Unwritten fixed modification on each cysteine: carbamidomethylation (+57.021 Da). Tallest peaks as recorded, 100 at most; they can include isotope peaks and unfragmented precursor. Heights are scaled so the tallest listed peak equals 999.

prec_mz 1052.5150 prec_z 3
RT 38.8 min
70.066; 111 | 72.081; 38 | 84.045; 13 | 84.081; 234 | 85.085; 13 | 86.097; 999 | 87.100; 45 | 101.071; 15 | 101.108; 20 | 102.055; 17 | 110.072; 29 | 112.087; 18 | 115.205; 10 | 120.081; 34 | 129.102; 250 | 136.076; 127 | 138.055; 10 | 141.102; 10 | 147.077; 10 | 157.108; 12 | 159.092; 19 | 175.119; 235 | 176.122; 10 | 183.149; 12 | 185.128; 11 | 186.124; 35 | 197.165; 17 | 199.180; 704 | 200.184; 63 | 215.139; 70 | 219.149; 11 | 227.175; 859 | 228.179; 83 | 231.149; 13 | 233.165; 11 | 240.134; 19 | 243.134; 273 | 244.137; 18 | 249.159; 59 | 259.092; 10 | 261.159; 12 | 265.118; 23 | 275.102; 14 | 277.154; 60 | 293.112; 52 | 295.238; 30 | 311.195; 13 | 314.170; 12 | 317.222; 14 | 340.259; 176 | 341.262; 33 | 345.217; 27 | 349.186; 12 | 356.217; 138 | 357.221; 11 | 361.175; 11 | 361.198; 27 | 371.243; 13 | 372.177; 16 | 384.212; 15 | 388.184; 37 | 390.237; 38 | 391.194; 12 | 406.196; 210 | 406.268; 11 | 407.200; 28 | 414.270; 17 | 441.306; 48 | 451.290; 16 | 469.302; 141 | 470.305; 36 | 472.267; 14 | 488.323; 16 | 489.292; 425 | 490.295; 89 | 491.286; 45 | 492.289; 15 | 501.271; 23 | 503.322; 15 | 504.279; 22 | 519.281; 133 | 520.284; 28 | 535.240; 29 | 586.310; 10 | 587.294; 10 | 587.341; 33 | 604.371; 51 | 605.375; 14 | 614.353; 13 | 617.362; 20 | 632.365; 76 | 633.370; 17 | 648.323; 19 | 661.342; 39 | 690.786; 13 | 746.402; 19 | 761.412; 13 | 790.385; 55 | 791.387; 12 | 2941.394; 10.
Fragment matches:
175.119  y1 +R
361.198  y2 +W
489.292  y3 +K
661.342  y5 +GD
790.385  y6 +E
227.175  b2 +LL
340.259  b3 +L
469.302  b4 +E
632.365  b5 +Y
157.108  y1-H2O
472.267  y3-NH3
586.310  y4-H2O
587.294  y4-NH3
451.290  b4-H2O
614.353  b5-H2O
199.180  a2
441.306  a4
604.371  a5
215.139  int(LE-CO)
243.134  int(LE)
249.159  int(YL-CO)
259.092  int(EE)
265.118  int(EY-CO)
275.102  int(EY-H2O)
277.154  int(YL)
293.112  int(EY)
356.217  int(LLE)
372.177  int(LEE)
388.184  int(LEY-H2O)
406.196  int(LEY)
519.281  int(LLEY)
535.240  int(EYLE)
84.045  imm(E-H2O)
84.081  imm(K-NH3)
86.097  imm(L/I)
101.108  imm(K)
102.055  imm(E)
110.072  imm(H)
112.087  imm(R-NH3)
136.076  imm(Y)
159.092  imm(W)
85.085  imm(K-NH3) M+1
87.100  imm(L/I) M+1
176.122  y1 M+1
200.184  a2 M+1
228.179  b2 M+1
244.137  int(LE) M+1
341.262  b3 M+1
357.221  int(LLE) M+1
407.200  int(LEY) M+1
470.305  b4 M+1
490.295  y3 M+1
520.284  int(LLEY) M+1
605.375  a5 M+1
633.370  b5 M+1
791.387  y6 M+1
Call: LLLEYLEEKYEEHLYERDEGDKWR (confidence 0.90)
Theoretical neutral mass: 3154.5247 Da; Bonds covered: 9 of 23; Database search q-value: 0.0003; Protein match: Glutathione S-transferase class-mu 26 kDa isozyme (P08515); Residues: 19-42; Protein's organism: Schistosoma japonicum; Precursor neutral mass: 3154.523 Da; Order not shown by the fragments: L6-D18, G20-D21

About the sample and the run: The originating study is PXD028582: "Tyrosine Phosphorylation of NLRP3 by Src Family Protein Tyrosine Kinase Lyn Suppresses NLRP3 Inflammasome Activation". The analysed material came from Mus musculus. Proteins were digested with trypsin. The spectra were recorded on Q Exactive HF.